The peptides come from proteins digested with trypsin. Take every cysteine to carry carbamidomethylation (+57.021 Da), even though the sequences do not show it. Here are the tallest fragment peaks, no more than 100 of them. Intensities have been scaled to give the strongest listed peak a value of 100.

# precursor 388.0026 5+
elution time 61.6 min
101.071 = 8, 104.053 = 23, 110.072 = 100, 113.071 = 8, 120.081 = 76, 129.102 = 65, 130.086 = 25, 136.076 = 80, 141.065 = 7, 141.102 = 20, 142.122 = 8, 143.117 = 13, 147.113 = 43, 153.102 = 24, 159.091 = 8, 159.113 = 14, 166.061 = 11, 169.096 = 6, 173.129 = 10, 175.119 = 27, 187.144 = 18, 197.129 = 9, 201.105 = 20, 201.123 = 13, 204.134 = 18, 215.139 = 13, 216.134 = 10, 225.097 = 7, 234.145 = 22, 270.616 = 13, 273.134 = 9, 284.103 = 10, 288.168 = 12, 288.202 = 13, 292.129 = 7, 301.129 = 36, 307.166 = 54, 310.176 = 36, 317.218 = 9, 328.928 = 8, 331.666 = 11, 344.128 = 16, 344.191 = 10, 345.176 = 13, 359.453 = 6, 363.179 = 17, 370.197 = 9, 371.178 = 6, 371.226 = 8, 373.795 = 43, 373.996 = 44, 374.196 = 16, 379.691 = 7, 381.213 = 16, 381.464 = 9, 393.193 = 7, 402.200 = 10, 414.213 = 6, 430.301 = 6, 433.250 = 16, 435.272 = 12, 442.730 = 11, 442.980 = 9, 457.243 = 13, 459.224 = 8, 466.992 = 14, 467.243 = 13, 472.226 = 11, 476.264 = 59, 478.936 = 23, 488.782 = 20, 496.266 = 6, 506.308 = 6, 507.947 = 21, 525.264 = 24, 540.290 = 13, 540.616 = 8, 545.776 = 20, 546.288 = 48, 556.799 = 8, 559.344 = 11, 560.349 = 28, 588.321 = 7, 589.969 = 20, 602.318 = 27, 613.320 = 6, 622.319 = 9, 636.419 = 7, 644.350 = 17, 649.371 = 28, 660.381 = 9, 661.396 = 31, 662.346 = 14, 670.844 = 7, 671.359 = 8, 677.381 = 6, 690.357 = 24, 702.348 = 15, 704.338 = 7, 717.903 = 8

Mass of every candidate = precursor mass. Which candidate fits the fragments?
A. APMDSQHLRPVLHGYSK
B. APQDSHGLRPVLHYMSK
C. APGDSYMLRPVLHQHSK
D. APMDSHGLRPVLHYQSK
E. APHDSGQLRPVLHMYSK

Pick D, APMDSHGLRPVLHYQSK. Matches (b and y ions) = 9 for A, 5 for B, 5 for C, 13 for D and 5 for E.

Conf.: 99%
Assigned peaks:
101.071  Imm-Q
104.053  Imm-M
110.072  Imm-H
129.102  y1-18
130.086  y1-17
136.076  Imm-Y
141.102  a2
147.113  y1
169.096  b2
216.134  y2-18
234.145  y2
331.666  y5(2+)
344.128  internal PMD
344.191  y3-18
345.176  y3-17
373.795  y16(5+)
373.996  y16(5+) 13C
374.196  y16(5+) 13C2
379.691  y6-17(2+)
414.213  internal LHY
433.250  y11(3+)
478.936  y12(3+)
507.947  y13(3+)
525.264  y4
546.288  y14(3+)
589.969  y15(3+)
622.319  y16(3+)
649.371  y11(2+)
717.903  y12(2+)